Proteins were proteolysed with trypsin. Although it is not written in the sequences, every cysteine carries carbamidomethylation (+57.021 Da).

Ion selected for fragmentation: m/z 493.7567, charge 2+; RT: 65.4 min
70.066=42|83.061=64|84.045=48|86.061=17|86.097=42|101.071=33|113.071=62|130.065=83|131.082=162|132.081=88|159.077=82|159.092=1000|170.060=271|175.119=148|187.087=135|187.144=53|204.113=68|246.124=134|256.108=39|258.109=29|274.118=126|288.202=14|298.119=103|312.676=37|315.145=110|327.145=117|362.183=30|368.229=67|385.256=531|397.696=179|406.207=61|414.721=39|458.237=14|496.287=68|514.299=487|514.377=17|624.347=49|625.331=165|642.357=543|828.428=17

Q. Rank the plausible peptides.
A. ASWQEPLR
Estimated probability: 0.99

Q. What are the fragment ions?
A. {"Imm-W": 159.092, "y(5)": 642.357, "y(3)": 385.256, "y(4)": 514.299, "y(5)-17": 625.331, "a(2)": 131.082, "y(1)": 175.119, "int. SW-28": 246.124, "int. SW": 274.118, "b(3)-18": 327.145, "int. WQ": 315.145, "b(2)": 159.077, "y(4)-18": 496.287, "y(3)-17": 368.229, "y(6)-17^2": 406.207, "y(5)-18": 624.347, "Imm-E-18": 84.045, "Imm-L/I": 86.097, "Imm-P": 70.066, "int. SW-18": 256.108, "y(6)^2": 414.721, "y(5)-18^2": 312.676, "Imm-Q": 101.071, "int. QE": 258.109, "y(6)": 828.428, "y(2)": 288.202, "y(7)^2": 458.237}

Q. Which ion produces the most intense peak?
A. m/z 159.092 is assigned as Imm-W, that is, the immonium ion of tryptophan.